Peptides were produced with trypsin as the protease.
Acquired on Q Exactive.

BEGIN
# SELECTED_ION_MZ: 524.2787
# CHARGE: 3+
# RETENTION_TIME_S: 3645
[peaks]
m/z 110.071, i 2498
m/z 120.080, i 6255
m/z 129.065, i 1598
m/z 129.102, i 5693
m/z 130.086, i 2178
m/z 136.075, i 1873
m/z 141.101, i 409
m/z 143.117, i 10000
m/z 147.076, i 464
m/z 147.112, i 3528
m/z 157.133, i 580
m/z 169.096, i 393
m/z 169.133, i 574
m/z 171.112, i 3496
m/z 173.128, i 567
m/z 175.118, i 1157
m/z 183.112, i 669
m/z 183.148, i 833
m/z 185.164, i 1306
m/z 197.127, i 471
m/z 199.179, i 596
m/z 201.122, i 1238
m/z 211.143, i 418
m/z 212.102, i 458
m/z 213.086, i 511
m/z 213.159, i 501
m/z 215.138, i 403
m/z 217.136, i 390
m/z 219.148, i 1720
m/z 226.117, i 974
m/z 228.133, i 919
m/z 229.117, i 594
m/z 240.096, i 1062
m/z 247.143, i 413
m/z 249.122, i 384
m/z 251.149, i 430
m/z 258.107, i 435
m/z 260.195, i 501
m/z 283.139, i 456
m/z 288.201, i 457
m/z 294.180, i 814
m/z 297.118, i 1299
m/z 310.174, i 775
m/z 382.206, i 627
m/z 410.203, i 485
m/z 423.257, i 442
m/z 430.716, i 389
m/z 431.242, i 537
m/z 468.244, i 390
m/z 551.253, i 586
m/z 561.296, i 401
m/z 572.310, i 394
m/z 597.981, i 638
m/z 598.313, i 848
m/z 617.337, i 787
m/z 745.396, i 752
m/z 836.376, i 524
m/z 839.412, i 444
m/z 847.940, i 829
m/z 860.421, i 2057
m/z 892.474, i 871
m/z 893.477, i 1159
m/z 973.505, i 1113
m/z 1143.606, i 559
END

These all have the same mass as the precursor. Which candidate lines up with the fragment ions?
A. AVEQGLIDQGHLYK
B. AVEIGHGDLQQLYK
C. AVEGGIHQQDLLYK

The answer is AVEQGLIDQGHLYK, option A.

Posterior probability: 0.99
Assigned peaks: {"immonium H": 110.071, "y1-H2O": 129.102, "y1-NH3": 130.086, "immonium Y": 136.075, "a2": 143.117, "y2-NH3++": 147.076, "y1": 147.112, "b2": 171.112, "internal-VE-CO": 201.122, "internal-VE": 229.117, "internal-EQ-H2O": 240.096, "internal-HL": 251.149, "internal-EQ": 258.107, "y2": 310.174, "b4-H2O": 410.203, "y3": 423.257, "y7++": 430.716, "y10++": 572.310, "b6": 598.313, "y5": 617.337, "y6": 745.396, "y7": 860.421, "y8": 973.505, "y10": 1143.606}